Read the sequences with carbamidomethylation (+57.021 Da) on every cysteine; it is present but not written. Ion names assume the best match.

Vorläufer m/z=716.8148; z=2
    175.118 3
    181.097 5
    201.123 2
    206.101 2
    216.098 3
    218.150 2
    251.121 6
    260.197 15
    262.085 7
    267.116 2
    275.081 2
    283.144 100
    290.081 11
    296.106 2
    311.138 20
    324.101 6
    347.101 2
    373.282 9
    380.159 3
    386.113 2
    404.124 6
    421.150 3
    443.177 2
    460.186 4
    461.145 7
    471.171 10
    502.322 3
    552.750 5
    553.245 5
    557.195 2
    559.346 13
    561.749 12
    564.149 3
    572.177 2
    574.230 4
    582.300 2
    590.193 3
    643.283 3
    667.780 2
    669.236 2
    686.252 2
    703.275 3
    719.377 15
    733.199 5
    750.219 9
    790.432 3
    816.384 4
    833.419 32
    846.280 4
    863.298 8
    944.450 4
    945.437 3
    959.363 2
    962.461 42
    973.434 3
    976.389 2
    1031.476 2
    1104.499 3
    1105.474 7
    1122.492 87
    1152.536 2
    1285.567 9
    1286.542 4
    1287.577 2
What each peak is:
- 260.197: y2 +IK
- 373.282: y3 +I
- 502.322: y4 +E
- 559.346: y5 +G
- 719.377: y6 +C
- 833.419: y7 +N
- 962.461: y8 +E
- 1122.492: y9 +C
- 561.749: y9^2
- 1285.567: y10 +Y
- 643.283: y10^2
- 311.138: b2 +FY
- 471.171: b3 +C
- 816.384: y7-NH3
- 944.450: y8-H2O
- 945.437: y8-NH3
- 1105.474: y9-NH3
- 552.750: y9-H2O^2
- 283.144: a2
- 443.177: a3
- 262.085: internal CE-CO
- 275.081: internal NC
- 290.081: internal CE
- 296.106: internal YC-CO
- 324.101: internal YC
- 347.101: internal CGE
- 386.113: internal CEN-H2O
- 404.124: internal CEN
- 460.186: internal CGEI
- 461.145: internal ENCG
Best candidate: FYCENCGEIIK, near certain, 99%
Bonds covered: 9 of 10
Protein match: Isoleucine--tRNA ligase (ileS, O66651)
Position in protein: 494-504
Species: Aquifex aeolicus
Cleavage: one end was not made by the enzyme
Stretches of unproven order: I10-K11

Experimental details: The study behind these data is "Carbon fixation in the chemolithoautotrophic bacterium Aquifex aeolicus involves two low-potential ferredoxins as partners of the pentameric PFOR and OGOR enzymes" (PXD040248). The specimen is from Aquifex aeolicus. Conditions of this sample: strain: VF5; material: cells; medium: SME mineral medium with thiosulfate under H2/CO2; time: late exponential phase; extract: total protein extract (5% SDS), S-Trap digestion. Peptides were generated by digestion with trypsin. Spectra were acquired by HCD fragmentation; the instrument was Q Exactive.